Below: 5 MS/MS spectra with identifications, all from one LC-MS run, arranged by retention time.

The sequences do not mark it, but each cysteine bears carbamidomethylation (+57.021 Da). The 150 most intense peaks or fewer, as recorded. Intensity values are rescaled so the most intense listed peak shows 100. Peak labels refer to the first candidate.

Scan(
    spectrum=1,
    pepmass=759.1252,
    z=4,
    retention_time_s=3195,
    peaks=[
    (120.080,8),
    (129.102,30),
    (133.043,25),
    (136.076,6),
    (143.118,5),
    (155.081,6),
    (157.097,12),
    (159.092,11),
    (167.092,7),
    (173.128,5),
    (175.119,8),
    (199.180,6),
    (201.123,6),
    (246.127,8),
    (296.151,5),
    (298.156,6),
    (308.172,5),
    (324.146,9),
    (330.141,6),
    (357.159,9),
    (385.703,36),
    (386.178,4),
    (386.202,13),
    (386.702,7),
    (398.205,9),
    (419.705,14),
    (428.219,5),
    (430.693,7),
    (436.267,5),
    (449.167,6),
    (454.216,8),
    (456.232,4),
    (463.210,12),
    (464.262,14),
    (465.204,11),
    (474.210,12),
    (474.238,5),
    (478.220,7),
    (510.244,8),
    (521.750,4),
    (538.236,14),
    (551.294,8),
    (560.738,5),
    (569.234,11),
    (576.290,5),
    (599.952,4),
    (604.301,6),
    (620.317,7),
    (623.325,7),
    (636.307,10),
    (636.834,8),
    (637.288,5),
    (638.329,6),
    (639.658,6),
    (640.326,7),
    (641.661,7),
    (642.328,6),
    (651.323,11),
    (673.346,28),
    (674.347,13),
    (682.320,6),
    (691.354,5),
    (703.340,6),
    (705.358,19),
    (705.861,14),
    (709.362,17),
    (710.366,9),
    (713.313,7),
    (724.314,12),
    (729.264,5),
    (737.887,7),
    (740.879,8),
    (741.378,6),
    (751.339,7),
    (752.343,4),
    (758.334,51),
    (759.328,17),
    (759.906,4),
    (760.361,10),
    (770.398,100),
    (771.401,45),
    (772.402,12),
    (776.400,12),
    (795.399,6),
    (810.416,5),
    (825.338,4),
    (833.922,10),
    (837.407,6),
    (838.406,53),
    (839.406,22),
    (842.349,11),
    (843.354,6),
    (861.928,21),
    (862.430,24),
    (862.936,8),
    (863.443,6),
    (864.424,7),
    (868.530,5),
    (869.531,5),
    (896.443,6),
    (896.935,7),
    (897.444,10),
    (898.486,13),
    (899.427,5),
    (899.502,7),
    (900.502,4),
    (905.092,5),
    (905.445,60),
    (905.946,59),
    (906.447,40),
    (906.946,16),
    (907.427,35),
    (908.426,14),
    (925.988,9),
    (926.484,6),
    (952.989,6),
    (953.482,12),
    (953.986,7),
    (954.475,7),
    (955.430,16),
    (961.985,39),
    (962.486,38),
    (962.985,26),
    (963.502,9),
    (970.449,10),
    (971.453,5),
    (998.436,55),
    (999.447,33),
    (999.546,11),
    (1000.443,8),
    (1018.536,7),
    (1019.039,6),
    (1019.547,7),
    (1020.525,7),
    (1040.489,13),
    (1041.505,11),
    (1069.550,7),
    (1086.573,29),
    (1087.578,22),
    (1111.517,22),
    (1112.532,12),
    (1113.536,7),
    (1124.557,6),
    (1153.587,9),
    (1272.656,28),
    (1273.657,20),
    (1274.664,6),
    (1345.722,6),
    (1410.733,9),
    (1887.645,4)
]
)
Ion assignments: 175.119 is y1; 463.210 is y3; 576.290 is y4; 673.346 is y5; 770.398 is y6; 385.703 is y6++; 898.486 is y7; 999.546 is y8; 1086.573 is y9; 1272.656 is y10; 636.834 is y10++; 705.358 is y11++; 740.879 is y12++; 776.400 is y13++; 861.928 is y15++; 905.445 is y16++; 961.985 is y17++; 641.661 is y17+++; 1018.536 is y18++; 157.097 is b1; 464.262 is b4; 551.294 is b5; 638.329 is b6; 709.362 is b7; 838.406 is b8; 419.705 is b8++; 998.436 is b9; 1111.517 is b10; 1069.550 is y9-NH3; 896.443 is y16-H2O++; 952.989 is y17-H2O++; 953.482 is y17-NH3++; 620.317 is b6-H2O; 691.354 is b7-H2O; 129.102 is a1; 436.267 is a4; 810.416 is a8; 173.128 is int(LS-CO); 201.123 is int(LS); 296.151 is int(HW-CO); 308.172 is int(IGH); 324.146 is int(HW); 330.141 is int(SGNA); 474.238 is int(CILS); 133.043 is C(cam) immonium; 159.092 is W immonium; 386.202 is y6++ isotope; 386.702 is y6++ 2nd isotope; 674.347 is y5 isotope; 705.861 is y11++ isotope; 710.366 is b7 isotope; 741.378 is y12++ isotope; 771.401 is y6 isotope; 772.402 is y6 2nd isotope; 839.406 is b8 isotope; 862.430 is y15++ isotope; 862.936 is y15++ 2nd isotope; 863.443 is y15++ 3rd isotope; 905.946 is y16++ isotope; 906.447 is y16++ 2nd isotope; 906.946 is y16++ 3rd isotope; 953.986 is y17-NH3++ isotope; 962.486 is y17++ isotope; 962.985 is y17++ 2nd isotope; 999.447 is b9 isotope; 1000.443 is b9 2nd isotope; 1019.039 is y18++ isotope; 1019.547 is y18++ 2nd isotope; 1087.578 is y9 isotope; 1273.657 is y10 isotope; 1274.664 is y10 2nd isotope
Possible sequences:
1) [+43.0058]-LIGHSSAECILSGNAAHWSTKPPICQR	99%
Modified residues: carbamylation on the N-terminus
Elemental formula: C129H205N41O40S2
Error: +0.3 ppm
Bonds covered: 22 of 26
Precursor neutral mass: 3032.472 Da
Order not fixed by the main ion series: I2-H4, G13-N14, C25-Q26

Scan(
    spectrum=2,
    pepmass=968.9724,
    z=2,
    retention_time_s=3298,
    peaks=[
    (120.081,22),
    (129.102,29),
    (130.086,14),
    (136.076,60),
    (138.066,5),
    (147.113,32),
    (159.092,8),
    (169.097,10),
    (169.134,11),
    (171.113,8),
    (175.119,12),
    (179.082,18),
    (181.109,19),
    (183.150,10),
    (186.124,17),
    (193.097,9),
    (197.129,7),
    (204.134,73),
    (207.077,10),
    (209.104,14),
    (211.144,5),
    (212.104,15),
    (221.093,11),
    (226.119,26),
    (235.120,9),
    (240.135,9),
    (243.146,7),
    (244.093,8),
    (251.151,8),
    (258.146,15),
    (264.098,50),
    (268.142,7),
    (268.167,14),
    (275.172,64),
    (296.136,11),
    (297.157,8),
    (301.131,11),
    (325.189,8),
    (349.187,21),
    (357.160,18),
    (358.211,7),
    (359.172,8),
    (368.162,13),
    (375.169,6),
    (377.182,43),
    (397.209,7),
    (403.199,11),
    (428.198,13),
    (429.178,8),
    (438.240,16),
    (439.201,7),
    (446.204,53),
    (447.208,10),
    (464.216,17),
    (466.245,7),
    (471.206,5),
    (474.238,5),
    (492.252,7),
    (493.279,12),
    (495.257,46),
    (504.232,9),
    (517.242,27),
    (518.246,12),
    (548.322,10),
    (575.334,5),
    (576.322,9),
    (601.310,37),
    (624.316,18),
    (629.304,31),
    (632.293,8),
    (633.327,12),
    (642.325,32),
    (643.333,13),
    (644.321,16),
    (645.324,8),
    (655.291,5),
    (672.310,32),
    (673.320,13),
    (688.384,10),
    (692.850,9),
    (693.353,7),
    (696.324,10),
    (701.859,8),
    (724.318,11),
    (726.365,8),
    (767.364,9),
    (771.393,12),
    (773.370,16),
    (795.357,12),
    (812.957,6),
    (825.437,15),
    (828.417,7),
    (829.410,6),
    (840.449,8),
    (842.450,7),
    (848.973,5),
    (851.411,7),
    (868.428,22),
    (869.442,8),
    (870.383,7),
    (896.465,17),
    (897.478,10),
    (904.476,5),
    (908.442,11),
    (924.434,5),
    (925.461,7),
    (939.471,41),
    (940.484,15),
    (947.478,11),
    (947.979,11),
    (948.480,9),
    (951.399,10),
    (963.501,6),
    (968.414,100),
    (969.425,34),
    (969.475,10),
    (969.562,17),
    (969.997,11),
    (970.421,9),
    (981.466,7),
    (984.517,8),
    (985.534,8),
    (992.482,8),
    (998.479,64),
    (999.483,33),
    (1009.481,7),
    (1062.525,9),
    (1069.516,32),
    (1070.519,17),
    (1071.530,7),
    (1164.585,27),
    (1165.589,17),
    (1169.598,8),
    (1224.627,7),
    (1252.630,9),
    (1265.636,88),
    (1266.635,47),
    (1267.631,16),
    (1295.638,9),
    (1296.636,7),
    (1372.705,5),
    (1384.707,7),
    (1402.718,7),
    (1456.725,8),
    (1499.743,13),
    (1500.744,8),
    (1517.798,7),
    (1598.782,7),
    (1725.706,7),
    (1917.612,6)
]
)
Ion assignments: 147.113 is y1; 204.134 is y2; 275.172 is y3; 438.240 is y4; 495.257 is y5; 642.325 is y6; 773.370 is y7; 998.479 is y9; 1069.516 is y10; 1265.636 is y12; 633.327 is y12++; 701.859 is y13++; 207.077 is b1; 264.098 is b2; 377.182 is b3; 464.216 is b4; 672.310 is b6; 868.428 is b8; 939.471 is b9; 1164.585 is b11; 129.102 is y1-H2O; 130.086 is y1-NH3; 186.124 is y2-H2O; 258.146 is y3-NH3; 828.417 is y16-H2O++; 359.172 is b3-H2O; 446.204 is b4-H2O; 517.242 is b5-H2O; 179.082 is a1; 349.187 is a3; 169.097 is int(AP); 169.134 is int(PV-CO); 171.113 is int(GL); 181.109 is int(AH-CO); 193.097 is int(GY-CO); 197.129 is int(PV); 209.104 is int(AH); 221.093 is int(GY); 226.119 is int(PQ); 235.120 is int(HP); 268.167 is int(PVA); 296.136 is int(SAH); 297.157 is int(APQ); 357.160 is int(PQM); 368.162 is int(FGY); 428.198 is int(APQM); 439.201 is int(FGYA); 493.279 is int(PVAPQ); 504.232 is int(PQMF); 624.316 is int(PVAPQM); 724.318 is int(PQMFGY); 120.081 is F immonium; 136.076 is Y immonium; 447.208 is b4-H2O isotope; 518.246 is b5-H2O isotope; 643.333 is y6 isotope; 999.483 is y9 isotope; 1070.519 is y10 isotope; 1071.530 is y10 2nd isotope; 1165.589 is b11 isotope; 1266.635 is y12 isotope; 1267.631 is y12 2nd isotope
Possible sequences:
1) [+43.0058]-YGLSAHPVAPQMFGYAGK	99%
Modified residues: carbamylation on the N-terminus
Elemental formula: C89H129N23O24S
Error: +0.0 ppm
Bonds covered: 15 of 17
Precursor neutral mass: 1935.930 Da
Order not fixed by the main ion series: P7-V8, P10-Q11

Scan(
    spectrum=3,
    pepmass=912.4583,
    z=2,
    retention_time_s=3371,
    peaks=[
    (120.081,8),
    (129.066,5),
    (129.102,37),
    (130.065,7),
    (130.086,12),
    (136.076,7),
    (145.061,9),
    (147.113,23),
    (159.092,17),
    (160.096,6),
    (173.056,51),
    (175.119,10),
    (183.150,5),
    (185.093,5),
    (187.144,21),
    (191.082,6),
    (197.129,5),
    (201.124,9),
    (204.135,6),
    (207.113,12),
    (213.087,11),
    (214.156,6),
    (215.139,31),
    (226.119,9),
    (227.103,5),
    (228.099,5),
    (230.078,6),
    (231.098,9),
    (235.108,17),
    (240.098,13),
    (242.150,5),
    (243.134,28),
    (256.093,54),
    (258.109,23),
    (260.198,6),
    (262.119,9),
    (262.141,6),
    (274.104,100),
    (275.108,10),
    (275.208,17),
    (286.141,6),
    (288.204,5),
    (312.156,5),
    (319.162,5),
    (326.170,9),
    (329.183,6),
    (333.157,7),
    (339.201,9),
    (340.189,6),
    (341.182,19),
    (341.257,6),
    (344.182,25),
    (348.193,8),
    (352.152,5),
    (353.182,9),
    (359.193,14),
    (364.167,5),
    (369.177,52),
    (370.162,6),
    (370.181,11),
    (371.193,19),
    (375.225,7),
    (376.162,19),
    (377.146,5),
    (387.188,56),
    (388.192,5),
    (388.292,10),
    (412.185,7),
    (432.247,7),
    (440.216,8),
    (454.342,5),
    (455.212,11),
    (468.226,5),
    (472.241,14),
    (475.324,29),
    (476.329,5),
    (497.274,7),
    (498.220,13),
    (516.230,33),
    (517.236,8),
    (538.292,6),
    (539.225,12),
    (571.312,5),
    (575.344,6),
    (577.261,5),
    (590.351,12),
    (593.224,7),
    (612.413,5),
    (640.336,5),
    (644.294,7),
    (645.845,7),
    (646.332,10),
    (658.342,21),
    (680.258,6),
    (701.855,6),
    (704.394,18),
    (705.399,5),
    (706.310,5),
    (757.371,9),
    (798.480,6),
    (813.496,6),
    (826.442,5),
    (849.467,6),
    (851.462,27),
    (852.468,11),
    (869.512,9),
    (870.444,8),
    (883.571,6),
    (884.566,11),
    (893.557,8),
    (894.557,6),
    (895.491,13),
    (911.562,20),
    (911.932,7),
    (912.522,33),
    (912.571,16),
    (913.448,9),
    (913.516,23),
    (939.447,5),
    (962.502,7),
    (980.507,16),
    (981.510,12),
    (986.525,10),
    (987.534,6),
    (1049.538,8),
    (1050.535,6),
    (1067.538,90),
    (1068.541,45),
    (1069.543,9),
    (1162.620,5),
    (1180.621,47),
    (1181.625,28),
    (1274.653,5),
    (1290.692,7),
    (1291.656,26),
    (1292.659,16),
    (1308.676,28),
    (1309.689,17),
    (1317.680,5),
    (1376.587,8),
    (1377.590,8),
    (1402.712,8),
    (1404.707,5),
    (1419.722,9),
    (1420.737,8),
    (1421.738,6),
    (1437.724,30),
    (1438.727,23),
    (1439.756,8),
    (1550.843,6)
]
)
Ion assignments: 147.113 is y1; 275.208 is y2; 388.292 is y3; 475.324 is y4; 590.351 is y5; 704.394 is y6; 851.462 is y7; 980.507 is y8; 1067.538 is y9; 1180.621 is y10; 1308.676 is y11; 1437.724 is y12; 173.056 is b1; 274.104 is b2; 387.188 is b3; 516.230 is b4; 644.294 is b5; 757.371 is b6; 129.102 is y1-H2O; 130.086 is y1-NH3; 962.502 is y8-H2O; 1162.620 is y10-H2O; 1291.656 is y11-NH3; 645.845 is y11-H2O++; 646.332 is y11-NH3++; 1419.722 is y12-H2O; 256.093 is b2-H2O; 369.177 is b3-H2O; 498.220 is b4-H2O; 145.061 is a1; 359.193 is a3; 187.144 is int(TL-CO); 197.129 is int(TL-H2O); 201.124 is int(LS); 214.156 is int(QL-CO); 215.139 is int(TL); 230.078 is int(ND); 240.098 is int(EQ-H2O); 242.150 is int(QL); 243.134 is int(LE); 258.109 is int(EQ); 262.119 is int(FN); 326.170 is int(TLE-H2O); 329.183 is int(QLS); 344.182 is int(TLE); 353.182 is int(LEQ-H2O); 371.193 is int(LEQ); 377.146 is int(FND); 472.241 is int(TLEQ); 120.081 is F immonium; 275.108 is b2 isotope; 370.181 is b3-H2O isotope; 388.192 is b3 isotope; 476.329 is y4 isotope; 517.236 is b4 isotope; 705.399 is y6 isotope; 852.468 is y7 isotope; 981.510 is y8 isotope; 1068.541 is y9 isotope; 1069.543 is y9 2nd isotope; 1181.625 is y10 isotope; 1292.659 is y11-NH3 isotope; 1309.689 is y11 isotope; 1420.737 is y12-H2O isotope; 1421.738 is y12-H2O 2nd isotope; 1438.727 is y12 isotope
Possible sequences:
1) [+43.0058]-ETLEQLSEFNDSLKK	99%
Modified residues: carbamylation on the N-terminus
Elemental formula: C78H126N20O30
Error: +3.9 ppm
Bonds covered: 14 of 14
Precursor neutral mass: 1822.902 Da
Order not fixed by the main ion series: none

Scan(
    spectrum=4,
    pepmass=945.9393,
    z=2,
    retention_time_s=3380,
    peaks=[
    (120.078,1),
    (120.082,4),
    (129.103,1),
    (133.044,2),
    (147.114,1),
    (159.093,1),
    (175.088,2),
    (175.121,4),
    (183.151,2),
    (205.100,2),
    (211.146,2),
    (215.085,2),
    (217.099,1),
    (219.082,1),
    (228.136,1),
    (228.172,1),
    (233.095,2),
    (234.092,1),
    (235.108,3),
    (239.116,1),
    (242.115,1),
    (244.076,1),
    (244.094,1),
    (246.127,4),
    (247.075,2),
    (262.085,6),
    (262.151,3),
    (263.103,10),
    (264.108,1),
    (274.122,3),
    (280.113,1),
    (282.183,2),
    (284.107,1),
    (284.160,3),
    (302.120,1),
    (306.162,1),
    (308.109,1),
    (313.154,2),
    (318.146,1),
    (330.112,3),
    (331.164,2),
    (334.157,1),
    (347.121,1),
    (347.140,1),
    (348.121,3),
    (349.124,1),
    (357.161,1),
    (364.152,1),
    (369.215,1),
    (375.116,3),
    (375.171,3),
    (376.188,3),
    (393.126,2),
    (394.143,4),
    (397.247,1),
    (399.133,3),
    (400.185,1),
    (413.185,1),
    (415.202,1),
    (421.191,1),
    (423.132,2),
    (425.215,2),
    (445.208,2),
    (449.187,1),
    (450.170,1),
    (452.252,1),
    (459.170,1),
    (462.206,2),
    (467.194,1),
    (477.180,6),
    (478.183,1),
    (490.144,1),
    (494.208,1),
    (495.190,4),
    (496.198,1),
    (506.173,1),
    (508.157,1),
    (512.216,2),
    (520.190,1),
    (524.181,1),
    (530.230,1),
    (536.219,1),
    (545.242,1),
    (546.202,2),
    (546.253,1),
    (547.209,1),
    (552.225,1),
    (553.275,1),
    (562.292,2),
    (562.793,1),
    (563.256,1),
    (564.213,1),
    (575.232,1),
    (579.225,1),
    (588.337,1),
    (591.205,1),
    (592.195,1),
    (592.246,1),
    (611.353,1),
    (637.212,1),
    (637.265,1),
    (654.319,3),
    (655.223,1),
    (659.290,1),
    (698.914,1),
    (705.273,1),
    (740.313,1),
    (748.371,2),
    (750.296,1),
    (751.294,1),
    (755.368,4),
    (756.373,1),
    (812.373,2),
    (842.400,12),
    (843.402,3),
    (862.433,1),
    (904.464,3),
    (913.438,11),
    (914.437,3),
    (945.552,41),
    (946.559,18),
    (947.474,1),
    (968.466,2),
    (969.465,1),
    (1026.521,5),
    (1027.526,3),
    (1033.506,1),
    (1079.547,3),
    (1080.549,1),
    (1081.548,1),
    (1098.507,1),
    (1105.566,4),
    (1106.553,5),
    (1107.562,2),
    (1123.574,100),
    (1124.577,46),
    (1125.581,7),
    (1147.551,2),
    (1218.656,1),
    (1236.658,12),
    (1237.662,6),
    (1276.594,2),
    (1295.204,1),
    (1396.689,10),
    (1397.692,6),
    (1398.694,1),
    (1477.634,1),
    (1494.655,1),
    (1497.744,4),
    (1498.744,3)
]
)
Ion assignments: 175.121 is y1; 262.151 is y2; 425.215 is y3; 553.275 is y4; 654.319 is y5; 755.368 is y6; 842.400 is y7; 913.438 is y8; 1026.521 is y9; 1123.574 is y10; 562.292 is y10++; 1236.658 is y11; 1396.689 is y12; 1497.744 is y13; 263.103 is b2; 394.143 is b3; 495.190 is b4; 655.223 is b5; 1105.566 is y10-H2O; 1106.553 is y10-NH3; 1218.656 is y11-H2O; 477.180 is b4-H2O; 637.212 is b5-H2O; 750.296 is b6-H2O; 235.108 is a2; 467.194 is a4; 183.151 is int(LP-CO); 205.100 is int(MT-CO); 211.146 is int(LP); 215.085 is int(MT-H2O); 219.082 is int(DM-CO); 233.095 is int(MT); 234.092 is int(TC-CO); 244.076 is int(TC-H2O); 246.127 is int(CL-CO); 247.075 is int(DM); 262.085 is int(TC); 274.122 is int(CL); 282.183 is int(PLA); 330.112 is int(DMT-H2O); 331.164 is int(TTQ); 348.121 is int(DMT); 357.161 is int(TCL-H2O); 369.215 is int(PLAS); 375.116 is int(MTC-H2O); 375.171 is int(TCL); 393.126 is int(MTC); 508.157 is int(DMTC); 120.082 is F immonium; 133.044 is C(cam) immonium; 264.108 is b2 isotope; 349.124 is int(DMT) isotope; 478.183 is b4-H2O isotope; 562.793 is y10++ isotope; 756.373 is y6 isotope; 843.402 is y7 isotope; 914.437 is y8 isotope; 1027.526 is y9 isotope; 1107.562 is y10-NH3 isotope; 1124.577 is y10 isotope; 1125.581 is y10 2nd isotope; 1237.662 is y11 isotope; 1397.692 is y12 isotope; 1398.694 is y12 2nd isotope; 1498.744 is y13 isotope
Possible sequences:
1) FDMTCLPLASTTQYSR	99%
Modified residues: only the fixed ones
Elemental formula: C81H127N21O27S2
Error: -0.6 ppm
Bonds covered: 14 of 15
Precursor neutral mass: 1889.864 Da
Order not fixed by the main ion series: F1-D2

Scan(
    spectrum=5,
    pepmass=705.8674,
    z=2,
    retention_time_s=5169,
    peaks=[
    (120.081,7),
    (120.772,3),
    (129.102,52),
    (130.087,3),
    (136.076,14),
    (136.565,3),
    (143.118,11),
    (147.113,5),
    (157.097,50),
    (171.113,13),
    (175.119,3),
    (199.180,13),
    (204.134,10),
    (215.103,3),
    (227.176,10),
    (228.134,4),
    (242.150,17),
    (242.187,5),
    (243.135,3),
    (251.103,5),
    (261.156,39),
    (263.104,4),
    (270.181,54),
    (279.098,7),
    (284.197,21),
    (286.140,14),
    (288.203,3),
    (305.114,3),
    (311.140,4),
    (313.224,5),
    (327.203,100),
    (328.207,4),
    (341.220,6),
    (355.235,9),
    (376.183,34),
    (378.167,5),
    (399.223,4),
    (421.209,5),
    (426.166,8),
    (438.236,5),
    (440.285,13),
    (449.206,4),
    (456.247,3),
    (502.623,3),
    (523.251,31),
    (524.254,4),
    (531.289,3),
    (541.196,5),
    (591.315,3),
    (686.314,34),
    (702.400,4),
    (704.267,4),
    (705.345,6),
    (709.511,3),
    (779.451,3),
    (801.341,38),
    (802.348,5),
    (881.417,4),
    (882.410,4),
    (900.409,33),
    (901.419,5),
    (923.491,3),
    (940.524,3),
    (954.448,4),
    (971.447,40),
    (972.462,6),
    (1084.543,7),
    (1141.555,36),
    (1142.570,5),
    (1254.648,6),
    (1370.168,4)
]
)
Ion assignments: 147.113 is y1; 204.134 is y2; 261.156 is y3; 376.183 is y4; 523.251 is y5; 686.314 is y6; 801.341 is y7; 900.409 is y8; 971.447 is y9; 1141.555 is y11; 157.097 is b1; 270.181 is b2; 327.203 is b3; 440.285 is b4; 130.087 is y1-NH3; 129.102 is a1; 242.187 is a2; 143.118 is int(IG-CO); 171.113 is int(IG); 215.103 is int(VD); 242.150 is int(GLA); 251.103 is int(DY-CO); 263.104 is int(FD); 279.098 is int(DY); 284.197 is int(IGL); 286.140 is int(AVD); 311.140 is int(YF); 341.220 is int(GLAV); 355.235 is int(IGLA); 378.167 is int(VDY); 399.223 is int(LAVD); 426.166 is int(DYF); 449.206 is int(AVDY); 541.196 is int(DYFD); 120.081 is F immonium; 136.076 is Y immonium; 328.207 is b3 isotope; 524.254 is y5 isotope; 802.348 is y7 isotope; 901.419 is y8 isotope
Possible sequences:
1) [+43.0058]-LIGLAVDYFDGGK	99%
Modified residues: carbamylation on the N-terminus
Elemental formula: C65H99N15O20
Error: +0.8 ppm
Bonds covered: 12 of 12
Precursor neutral mass: 1409.720 Da
Order not fixed by the main ion series: none

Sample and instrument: The biological material was derived from Homo sapiens. Conditions of this sample: clinical group: histologically normal; time: adult; material: monocytes; extract: basic reversed-phase peptide fractionation; method: basic reversed-phase fractionation, LTQ Orbitrap Elite; fraction: 02. The peptides result from digestion with trypsin. MS2 fragmentation method: HCD.